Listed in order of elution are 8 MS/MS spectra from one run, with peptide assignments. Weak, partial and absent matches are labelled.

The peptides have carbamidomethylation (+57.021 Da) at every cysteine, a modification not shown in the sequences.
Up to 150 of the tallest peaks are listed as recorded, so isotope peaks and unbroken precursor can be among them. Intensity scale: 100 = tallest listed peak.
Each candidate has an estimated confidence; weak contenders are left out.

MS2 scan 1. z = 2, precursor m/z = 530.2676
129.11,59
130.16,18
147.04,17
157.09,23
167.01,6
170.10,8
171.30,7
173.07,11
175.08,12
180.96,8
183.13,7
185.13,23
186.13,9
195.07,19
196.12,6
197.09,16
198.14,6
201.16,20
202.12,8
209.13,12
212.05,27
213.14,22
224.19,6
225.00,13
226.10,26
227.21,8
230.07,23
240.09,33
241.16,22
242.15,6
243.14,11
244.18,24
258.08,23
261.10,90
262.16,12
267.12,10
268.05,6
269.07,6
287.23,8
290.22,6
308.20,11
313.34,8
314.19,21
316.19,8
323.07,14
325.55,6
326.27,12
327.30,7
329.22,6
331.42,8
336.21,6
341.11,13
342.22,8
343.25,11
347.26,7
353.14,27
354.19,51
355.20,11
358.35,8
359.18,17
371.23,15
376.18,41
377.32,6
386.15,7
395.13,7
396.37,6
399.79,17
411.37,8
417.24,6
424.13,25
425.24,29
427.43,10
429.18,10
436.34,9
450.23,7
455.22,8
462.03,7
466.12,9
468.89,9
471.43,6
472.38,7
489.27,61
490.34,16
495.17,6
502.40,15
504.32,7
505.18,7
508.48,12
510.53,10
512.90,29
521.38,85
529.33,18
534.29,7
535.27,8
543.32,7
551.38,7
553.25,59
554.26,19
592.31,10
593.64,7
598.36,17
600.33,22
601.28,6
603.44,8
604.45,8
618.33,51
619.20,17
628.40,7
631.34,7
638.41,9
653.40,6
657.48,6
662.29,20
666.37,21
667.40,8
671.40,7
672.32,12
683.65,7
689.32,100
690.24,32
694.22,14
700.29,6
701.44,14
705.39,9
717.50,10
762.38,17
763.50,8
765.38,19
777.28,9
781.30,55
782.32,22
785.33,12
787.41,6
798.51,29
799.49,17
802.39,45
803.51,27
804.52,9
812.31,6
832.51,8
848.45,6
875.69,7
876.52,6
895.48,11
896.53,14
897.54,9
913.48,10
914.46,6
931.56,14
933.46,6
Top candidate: QELAEIDNK
Assignment confidence: 99%
Not ruled out: -
Mods: none; Mass error: -3.5 ppm; Precursor neutral mass: 1058.521 Da; Order not fixed by the main ion series: none
Identified fragments: {"147.04": "y1", "261.10": "y2", "376.18": "y3", "489.27": "y4", "618.33": "y5", "689.32": "y6", "802.39": "y7", "931.56": "y8", "258.08": "b2", "371.23": "b3", "129.11": "y1-H2O", "243.14": "y2-H2O", "359.18": "y3-NH3", "600.33": "y5-H2O", "671.40": "y6-H2O", "672.32": "y6-NH3", "240.09": "b2-H2O", "353.14": "b3-H2O", "354.19": "b3-NH3", "425.24": "b4-NH3", "553.25": "b5-H2O", "666.37": "b6-H2O", "230.07": "a2", "343.25": "a3", "543.32": "a5", "913.48": "b8 or y8-H2O", "521.38": "parent-H2O(2+)", "355.20": "b3-NH3 isotope", "377.32": "y3 isotope", "490.34": "y4 isotope", "619.20": "y5 isotope", "690.24": "y6 isotope", "803.51": "y7 isotope"}

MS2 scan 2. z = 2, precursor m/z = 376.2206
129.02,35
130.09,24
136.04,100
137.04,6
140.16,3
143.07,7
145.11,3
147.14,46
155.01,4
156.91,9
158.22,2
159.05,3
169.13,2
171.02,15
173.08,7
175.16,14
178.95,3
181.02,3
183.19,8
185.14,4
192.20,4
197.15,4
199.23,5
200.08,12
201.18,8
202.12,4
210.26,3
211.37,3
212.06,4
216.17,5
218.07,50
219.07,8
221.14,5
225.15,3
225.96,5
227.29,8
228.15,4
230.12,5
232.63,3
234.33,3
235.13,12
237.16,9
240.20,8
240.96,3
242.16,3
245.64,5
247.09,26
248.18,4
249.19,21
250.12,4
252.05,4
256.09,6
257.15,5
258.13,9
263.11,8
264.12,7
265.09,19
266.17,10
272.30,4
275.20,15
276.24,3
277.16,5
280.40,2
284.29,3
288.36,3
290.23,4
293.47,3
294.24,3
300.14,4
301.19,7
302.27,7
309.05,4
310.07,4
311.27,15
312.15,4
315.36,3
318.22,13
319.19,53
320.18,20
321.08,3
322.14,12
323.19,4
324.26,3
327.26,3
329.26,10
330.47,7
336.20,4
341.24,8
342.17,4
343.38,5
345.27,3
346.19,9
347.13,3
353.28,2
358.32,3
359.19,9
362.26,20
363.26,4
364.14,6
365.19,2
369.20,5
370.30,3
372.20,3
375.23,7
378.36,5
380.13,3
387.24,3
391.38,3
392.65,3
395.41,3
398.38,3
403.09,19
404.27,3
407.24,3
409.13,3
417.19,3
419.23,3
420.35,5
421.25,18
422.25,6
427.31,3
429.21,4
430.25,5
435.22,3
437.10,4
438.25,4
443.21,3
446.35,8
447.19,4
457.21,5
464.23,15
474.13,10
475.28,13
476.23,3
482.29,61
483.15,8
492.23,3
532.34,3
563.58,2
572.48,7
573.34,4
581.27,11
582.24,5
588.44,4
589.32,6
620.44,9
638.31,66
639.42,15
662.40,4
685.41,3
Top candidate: LGVYTAK
Assignment confidence: 95%
Not ruled out: -
Mods: none; Mass error: -1.3 ppm; Precursor neutral mass: 750.427 Da; Order not fixed by the main ion series: none
Identified fragments: {"147.14": "y1", "218.07": "y2", "319.19": "y3", "482.29": "y4", "581.27": "y5", "638.31": "y6", "171.02": "b2", "129.02": "y1-H2O", "200.08": "y2-H2O", "464.23": "y4-H2O", "143.07": "a2", "136.04": "Y immonium", "483.15": "y4 isotope", "582.24": "y5 isotope", "639.42": "y6 isotope"}

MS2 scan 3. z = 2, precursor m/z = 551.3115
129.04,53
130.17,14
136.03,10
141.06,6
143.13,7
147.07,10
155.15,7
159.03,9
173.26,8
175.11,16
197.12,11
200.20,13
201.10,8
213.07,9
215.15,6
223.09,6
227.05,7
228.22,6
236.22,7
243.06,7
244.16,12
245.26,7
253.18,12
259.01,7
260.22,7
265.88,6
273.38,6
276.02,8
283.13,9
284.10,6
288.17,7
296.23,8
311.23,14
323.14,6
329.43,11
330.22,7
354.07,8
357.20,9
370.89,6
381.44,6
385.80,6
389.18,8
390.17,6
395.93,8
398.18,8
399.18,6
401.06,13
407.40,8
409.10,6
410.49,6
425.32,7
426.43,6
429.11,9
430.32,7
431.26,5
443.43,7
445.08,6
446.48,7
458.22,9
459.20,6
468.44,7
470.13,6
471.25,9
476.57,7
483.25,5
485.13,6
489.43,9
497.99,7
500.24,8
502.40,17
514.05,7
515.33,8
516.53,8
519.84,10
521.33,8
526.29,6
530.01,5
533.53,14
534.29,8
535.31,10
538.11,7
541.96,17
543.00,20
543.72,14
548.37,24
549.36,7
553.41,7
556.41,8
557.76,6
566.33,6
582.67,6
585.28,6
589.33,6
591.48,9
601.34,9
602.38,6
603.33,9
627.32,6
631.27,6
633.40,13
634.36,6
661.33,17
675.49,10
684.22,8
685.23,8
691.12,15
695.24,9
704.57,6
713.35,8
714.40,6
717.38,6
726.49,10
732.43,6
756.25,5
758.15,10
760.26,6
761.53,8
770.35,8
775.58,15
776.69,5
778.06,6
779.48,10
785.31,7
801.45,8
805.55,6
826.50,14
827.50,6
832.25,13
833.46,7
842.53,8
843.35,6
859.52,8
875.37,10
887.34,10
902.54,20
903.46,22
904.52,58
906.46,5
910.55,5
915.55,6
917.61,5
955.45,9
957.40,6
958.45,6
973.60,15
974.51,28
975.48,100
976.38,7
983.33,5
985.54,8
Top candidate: unidentified
Precursor neutral mass: 1100.608 Da

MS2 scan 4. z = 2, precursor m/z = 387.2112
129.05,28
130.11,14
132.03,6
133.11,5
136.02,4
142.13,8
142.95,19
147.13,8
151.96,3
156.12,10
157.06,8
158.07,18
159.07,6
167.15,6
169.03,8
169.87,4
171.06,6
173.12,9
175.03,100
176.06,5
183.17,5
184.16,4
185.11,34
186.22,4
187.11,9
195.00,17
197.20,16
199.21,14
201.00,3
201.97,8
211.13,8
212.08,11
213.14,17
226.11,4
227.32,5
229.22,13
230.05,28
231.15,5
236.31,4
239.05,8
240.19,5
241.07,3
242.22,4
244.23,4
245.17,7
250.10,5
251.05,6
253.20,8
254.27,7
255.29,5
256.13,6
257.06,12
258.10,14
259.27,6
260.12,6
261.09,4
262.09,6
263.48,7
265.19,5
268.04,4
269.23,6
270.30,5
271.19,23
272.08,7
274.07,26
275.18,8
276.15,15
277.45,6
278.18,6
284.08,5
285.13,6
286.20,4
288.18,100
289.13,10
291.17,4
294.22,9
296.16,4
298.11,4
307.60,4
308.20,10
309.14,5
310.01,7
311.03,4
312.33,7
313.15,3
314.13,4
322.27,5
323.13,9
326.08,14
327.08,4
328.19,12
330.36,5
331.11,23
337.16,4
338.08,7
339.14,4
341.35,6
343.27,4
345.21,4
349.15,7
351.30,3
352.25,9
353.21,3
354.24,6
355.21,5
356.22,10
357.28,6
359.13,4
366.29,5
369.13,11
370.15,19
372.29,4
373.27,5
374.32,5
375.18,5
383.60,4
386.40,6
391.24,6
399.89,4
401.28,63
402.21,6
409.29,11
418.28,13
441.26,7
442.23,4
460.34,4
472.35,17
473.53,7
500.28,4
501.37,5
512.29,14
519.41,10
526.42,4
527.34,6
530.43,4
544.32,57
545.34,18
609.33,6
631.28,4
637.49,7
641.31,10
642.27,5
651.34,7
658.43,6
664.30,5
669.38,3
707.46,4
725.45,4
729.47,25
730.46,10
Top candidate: DGDIVVR
Assignment confidence: 75%
Not ruled out: -
Precursor neutral mass: 772.408 Da
Identified fragments: {"175.03": "y1", "274.07": "y2", "658.43": "y6", "173.12": "b2", "288.18": "b3", "401.28": "b4", "500.28": "b5", "158.07": "y1-NH3", "356.22": "y3-NH3", "402.21": "b4 isotope"}

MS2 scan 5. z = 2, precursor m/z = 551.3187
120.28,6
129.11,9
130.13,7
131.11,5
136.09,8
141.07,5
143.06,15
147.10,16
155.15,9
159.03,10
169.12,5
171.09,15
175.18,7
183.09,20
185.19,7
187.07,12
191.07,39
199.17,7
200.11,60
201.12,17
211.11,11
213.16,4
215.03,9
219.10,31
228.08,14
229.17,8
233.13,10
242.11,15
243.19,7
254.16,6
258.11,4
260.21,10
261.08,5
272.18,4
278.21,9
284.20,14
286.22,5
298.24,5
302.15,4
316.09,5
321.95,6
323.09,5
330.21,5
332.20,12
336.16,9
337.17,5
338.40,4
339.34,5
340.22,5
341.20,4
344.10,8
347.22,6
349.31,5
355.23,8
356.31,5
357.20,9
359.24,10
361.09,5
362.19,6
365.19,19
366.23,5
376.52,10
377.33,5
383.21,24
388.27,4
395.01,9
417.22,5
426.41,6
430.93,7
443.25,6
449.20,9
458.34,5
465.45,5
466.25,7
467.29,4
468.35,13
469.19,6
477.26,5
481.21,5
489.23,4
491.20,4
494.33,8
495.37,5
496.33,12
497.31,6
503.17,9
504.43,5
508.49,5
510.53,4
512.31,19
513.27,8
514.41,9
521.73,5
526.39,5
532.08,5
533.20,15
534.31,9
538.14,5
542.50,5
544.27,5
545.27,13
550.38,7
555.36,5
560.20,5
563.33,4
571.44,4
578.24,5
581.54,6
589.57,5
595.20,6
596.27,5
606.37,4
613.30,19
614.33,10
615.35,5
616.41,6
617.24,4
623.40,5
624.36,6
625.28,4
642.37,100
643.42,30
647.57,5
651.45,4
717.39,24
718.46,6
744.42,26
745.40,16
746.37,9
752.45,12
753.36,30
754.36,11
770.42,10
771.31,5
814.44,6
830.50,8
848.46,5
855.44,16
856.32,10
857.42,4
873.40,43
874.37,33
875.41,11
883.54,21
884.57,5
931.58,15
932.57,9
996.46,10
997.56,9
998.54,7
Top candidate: AFLQPGEVLK
Assignment confidence: 99%
Not ruled out: -
Mods: none; Mass error: -0.1 ppm; Precursor neutral mass: 1100.623 Da; Order not fixed by the main ion series: A1-F2, G6-E7
Identified fragments: {"147.10": "y1", "260.21": "y2", "359.24": "y3", "545.27": "y5", "642.37": "y6", "770.42": "y7", "883.54": "y8", "219.10": "b2", "332.20": "b3", "129.11": "y1-H2O", "242.11": "y2-H2O", "624.36": "y6-H2O", "752.45": "y7-H2O", "753.36": "y7-NH3", "443.25": "b4-NH3", "191.07": "a2", "643.42": "y6 isotope", "754.36": "y7-NH3 isotope", "771.31": "y7 isotope", "884.57": "y8 isotope"}

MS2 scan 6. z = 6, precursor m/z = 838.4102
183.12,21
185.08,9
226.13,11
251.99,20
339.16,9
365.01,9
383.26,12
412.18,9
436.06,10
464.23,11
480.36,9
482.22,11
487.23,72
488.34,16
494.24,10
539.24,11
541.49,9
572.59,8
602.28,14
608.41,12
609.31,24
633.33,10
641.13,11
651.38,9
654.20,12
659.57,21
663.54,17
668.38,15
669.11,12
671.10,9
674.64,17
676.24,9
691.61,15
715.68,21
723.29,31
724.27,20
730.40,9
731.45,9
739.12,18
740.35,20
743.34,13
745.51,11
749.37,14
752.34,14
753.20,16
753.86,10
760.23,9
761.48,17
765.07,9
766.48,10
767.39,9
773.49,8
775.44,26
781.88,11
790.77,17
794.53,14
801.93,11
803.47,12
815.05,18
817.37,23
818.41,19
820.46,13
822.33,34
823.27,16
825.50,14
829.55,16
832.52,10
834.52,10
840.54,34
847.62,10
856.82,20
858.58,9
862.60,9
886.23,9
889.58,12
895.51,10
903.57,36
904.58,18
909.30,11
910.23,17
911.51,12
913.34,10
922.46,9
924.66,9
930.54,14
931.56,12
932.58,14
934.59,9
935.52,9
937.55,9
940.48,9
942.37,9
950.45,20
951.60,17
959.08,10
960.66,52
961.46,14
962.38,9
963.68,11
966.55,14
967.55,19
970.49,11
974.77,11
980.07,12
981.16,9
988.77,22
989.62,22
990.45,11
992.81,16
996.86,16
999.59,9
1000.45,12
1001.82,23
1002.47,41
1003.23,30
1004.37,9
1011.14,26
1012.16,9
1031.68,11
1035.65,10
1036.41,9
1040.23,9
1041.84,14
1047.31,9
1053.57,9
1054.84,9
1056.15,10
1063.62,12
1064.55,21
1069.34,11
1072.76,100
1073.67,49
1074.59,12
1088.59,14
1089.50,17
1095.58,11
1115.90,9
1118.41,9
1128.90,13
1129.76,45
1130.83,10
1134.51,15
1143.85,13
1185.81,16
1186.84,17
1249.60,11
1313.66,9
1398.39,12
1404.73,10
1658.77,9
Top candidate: not identified
Precursor neutral mass: 5024.418 Da

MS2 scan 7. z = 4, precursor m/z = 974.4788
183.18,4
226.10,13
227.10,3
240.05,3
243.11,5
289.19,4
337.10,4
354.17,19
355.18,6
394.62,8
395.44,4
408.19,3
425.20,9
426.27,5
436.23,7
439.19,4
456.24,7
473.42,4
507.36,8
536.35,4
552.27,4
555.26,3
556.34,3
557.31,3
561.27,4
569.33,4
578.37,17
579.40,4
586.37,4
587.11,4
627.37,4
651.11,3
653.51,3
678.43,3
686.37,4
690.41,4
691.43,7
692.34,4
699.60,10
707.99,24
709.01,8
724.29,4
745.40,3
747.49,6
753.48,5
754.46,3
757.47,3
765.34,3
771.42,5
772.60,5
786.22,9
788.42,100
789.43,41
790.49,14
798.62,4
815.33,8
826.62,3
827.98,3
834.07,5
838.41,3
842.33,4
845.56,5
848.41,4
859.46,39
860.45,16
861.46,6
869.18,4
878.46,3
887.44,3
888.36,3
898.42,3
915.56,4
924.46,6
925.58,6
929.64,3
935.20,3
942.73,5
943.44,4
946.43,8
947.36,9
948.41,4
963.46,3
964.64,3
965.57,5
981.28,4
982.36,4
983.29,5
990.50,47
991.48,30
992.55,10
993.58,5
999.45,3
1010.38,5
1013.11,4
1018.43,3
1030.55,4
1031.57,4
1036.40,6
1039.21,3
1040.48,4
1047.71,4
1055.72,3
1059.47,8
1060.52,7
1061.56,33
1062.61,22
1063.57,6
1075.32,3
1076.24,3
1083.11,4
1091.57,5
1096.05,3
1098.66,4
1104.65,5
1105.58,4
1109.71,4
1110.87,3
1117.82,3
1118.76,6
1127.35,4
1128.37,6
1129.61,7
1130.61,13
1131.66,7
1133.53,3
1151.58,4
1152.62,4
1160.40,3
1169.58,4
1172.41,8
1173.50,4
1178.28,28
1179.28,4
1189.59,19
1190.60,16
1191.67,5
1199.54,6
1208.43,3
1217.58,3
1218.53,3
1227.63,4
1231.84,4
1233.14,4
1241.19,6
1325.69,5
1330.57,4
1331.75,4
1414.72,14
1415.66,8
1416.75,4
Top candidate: VDKETLEMLASLGM(ox)SDTSGISAVEPQQAMAPIAAFGGR
Assignment confidence: 99%
Not ruled out: -
Mods: oxidation on M14; Mass error: +0.3 ppm; From protein: Small ribosomal subunit protein eS17y (RPS17B, Q9SJ36); Location: 98-135; Precursor neutral mass: 3893.886 Da; Order not fixed by the main ion series: V1-L6, L12-E24, P25-Q26, G36-R38
Identified fragments: {"289.19": "y3", "436.23": "y4", "578.37": "y6", "691.43": "y7", "788.42": "y8", "859.46": "y9", "990.50": "y10", "1061.56": "y11", "1189.59": "y12", "1414.72": "y14", "707.99": "y14(2+)", "686.37": "b6", "815.33": "b7", "946.43": "b8", "1059.47": "b9", "1130.61": "b10", "1217.58": "b11", "555.26": "b5-H2O", "1199.54": "b11-H2O", "579.40": "y6 isotope", "692.34": "y7 isotope", "789.43": "y8 isotope", "860.45": "y9 isotope", "1062.61": "y11 isotope", "1131.66": "b10 isotope", "1190.60": "y12 isotope", "1415.66": "y14 isotope"}

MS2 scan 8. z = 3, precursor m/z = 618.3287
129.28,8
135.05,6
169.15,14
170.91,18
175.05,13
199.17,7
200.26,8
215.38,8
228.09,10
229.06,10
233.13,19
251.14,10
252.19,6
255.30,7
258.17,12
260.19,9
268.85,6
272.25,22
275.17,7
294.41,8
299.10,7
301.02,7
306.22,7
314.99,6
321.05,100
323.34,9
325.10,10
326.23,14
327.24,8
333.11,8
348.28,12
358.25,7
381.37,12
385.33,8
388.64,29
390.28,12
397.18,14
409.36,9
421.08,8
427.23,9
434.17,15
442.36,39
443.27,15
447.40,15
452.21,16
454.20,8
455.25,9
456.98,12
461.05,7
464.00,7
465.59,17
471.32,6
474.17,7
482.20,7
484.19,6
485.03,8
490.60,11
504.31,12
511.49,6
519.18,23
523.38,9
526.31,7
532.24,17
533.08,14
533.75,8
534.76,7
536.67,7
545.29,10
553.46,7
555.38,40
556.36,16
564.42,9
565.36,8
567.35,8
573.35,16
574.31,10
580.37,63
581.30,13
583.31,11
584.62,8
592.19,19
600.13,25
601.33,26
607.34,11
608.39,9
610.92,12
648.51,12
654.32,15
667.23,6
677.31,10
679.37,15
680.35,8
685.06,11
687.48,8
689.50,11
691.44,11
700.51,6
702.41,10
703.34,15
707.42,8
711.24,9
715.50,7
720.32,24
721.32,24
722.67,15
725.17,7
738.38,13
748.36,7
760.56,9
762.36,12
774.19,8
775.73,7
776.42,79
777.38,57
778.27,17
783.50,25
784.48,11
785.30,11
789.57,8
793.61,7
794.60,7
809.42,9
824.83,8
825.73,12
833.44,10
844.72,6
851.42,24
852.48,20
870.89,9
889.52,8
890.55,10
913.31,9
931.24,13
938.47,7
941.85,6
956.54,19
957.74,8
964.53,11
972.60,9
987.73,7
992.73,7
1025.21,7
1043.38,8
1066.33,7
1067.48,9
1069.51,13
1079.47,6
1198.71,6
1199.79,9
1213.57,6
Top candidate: none found
Precursor neutral mass: 1851.964 Da

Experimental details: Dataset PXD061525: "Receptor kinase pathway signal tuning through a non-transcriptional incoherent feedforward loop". Source organism: Arabidopsis thaliana. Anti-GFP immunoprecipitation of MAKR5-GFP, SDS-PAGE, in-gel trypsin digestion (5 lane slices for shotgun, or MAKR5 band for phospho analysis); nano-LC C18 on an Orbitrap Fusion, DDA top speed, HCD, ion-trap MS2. The protease used was trypsin. Data acquired on Orbitrap Fusion. Low-resolution MS/MS; allow 0.5 m/z on fragment masses.